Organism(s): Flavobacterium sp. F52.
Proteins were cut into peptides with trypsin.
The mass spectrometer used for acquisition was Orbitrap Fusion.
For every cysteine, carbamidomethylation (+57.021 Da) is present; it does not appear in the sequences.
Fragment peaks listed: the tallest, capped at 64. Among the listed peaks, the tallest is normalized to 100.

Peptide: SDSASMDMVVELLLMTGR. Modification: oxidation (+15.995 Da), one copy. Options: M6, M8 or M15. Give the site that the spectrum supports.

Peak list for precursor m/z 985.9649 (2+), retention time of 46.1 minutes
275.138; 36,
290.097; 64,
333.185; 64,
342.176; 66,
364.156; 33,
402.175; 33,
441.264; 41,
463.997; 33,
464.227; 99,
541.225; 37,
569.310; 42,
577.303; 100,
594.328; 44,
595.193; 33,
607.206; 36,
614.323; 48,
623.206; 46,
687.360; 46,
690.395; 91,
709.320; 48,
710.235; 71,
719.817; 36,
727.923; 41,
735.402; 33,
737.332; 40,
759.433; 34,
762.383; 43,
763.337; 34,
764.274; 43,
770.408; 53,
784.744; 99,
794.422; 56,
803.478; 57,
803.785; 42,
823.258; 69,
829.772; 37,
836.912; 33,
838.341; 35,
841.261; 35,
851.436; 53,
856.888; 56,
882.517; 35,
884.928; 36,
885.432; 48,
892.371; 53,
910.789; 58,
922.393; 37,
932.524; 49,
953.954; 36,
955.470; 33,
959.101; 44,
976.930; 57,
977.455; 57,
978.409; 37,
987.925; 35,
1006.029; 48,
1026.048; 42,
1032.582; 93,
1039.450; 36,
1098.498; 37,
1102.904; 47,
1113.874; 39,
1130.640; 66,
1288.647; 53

The peptide is SDSASM[Oxidation]DMVVELLLMTGR, with the modification on M6. Supporting ion data: b6 at 595.193 and b7 at 710.235. Fit: M6, not M8. A fit to y4 at 464.227, y5 at 577.303 and y6 at 690.395 is obtained with M6 and not with M15.

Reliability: 95%
Competing matches: SDSASMDM[Oxidation]VVELLLMTGR, probability 5%
Assigned peaks (best match):
mz,ion
290.097,b3
333.185,y3
464.227,y4
577.303,y5
595.193,b6
690.395,y6
710.235,b7
762.383,y13++
803.478,y7
823.258,b8-H2O
841.261,b8
884.928,y16++
885.432,y16++ iso1
932.524,y8
977.455,precursor-NH3++
1130.640,y10